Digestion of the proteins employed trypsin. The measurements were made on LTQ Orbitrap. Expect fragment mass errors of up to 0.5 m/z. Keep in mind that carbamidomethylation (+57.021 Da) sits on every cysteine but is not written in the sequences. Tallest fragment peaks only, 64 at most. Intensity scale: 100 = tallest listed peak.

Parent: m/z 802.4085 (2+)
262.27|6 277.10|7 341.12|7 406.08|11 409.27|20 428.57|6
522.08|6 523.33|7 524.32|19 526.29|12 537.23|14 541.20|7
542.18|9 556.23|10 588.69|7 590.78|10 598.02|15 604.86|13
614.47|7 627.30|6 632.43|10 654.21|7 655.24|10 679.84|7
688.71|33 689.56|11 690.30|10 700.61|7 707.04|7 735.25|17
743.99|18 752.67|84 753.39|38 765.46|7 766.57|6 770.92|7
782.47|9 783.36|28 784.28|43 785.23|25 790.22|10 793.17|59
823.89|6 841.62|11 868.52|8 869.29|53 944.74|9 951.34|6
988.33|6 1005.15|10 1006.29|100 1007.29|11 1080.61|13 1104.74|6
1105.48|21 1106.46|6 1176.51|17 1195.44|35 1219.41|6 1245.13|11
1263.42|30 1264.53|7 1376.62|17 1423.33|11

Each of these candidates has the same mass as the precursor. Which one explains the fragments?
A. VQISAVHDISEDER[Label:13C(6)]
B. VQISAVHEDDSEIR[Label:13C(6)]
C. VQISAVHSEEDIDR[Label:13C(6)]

Answer: C
Matches (b and y ions) = 16 for A, 16 for B and 23 for C.

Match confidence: 99%
Annotated peaks: 341.12 b3, 409.27 y3, 524.32 y4, 588.69 y10²⁺, 632.43 y11²⁺, 679.84 y12-H2O²⁺, 688.71 y12²⁺, 735.25 b7, 743.99 y13-H2O²⁺, 752.67 y13²⁺, 765.46 y6-NH3, 782.47 y6, 793.17 parent-H2O²⁺, 869.29 y7, 951.34 b9, 988.33 y8-H2O, 1006.29 y8, 1007.29 y8+i, 1080.61 b10, 1105.48 y9, 1106.46 y9+i, 1176.51 y10, 1195.44 b11, 1263.42 y11, 1264.53 y11+i, 1376.62 y12